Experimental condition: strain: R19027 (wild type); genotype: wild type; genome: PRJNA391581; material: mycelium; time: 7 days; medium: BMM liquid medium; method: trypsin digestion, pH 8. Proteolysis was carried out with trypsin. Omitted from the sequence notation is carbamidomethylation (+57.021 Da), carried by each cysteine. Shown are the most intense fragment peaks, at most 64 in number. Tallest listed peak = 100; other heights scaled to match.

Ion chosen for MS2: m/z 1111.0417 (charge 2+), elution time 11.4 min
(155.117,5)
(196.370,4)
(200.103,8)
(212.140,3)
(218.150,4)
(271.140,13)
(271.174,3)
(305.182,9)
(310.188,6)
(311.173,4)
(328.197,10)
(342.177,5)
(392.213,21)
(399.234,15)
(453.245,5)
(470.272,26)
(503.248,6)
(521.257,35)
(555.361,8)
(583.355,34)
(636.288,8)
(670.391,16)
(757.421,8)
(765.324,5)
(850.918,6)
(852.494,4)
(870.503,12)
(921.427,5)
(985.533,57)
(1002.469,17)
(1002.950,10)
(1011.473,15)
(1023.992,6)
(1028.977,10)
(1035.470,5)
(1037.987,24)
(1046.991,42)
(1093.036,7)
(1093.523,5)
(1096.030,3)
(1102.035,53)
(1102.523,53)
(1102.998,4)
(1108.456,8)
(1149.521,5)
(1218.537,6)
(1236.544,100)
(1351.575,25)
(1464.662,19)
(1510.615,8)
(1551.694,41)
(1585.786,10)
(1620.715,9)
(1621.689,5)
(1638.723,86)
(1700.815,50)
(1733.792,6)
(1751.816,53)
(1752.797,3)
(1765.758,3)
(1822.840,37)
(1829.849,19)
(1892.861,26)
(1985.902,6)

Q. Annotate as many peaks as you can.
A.
AQ internal	200.103
y2	218.150
AQA internal	271.140
y3	305.182
b3-H2O	310.188
b3-NH3	311.173
b3	328.197
AQAA internal	342.177
y4	392.213
b4	399.234
b5-NH3	453.245
b5	470.272
y5-H2O	503.248
y5	521.257
a6	555.361
b6	583.355
y6	636.288
b7	670.391
b8	757.421
y7	765.324
b16^2+	850.918
b9-H2O	852.494
b9	870.503
y8	921.427
b10	985.533
b19^2+	1002.469
y19-NH3^2+	1002.950
y19^2+	1011.473
b20-H2O^2+	1028.977
y9	1035.470
b20^2+	1037.987
y20^2+	1046.991
parent-H2O^2+	1102.035
parent-NH3^2+	1102.523
y10	1149.521
y11-H2O	1218.537
y11	1236.544
y12	1351.575
y13	1464.662
y14	1551.694
b15	1585.786
y15-H2O	1620.715
y15-NH3	1621.689
y15	1638.723
b16	1700.815
y16-H2O	1733.792
y16	1751.816
y17	1822.840
b17	1829.849
b19-H2O	1985.902

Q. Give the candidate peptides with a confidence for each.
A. KAQAALSSLDSNNREDESSAK
Confidence: 99%

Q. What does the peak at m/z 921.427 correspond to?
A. The identity of the m/z 921.427 peak is y8: the last 8 residues (REDESSAK), charge 1+.

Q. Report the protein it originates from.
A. Nascent polypeptide-associated complex subunit alpha-like UBA domain-containing protein (SMACR_04835, A0A8S8ZVA1), residues 34 to 54.

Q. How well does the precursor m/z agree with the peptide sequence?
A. Using the theoretical m/z of 1111.0382, one obtains an error of +3.2 ppm.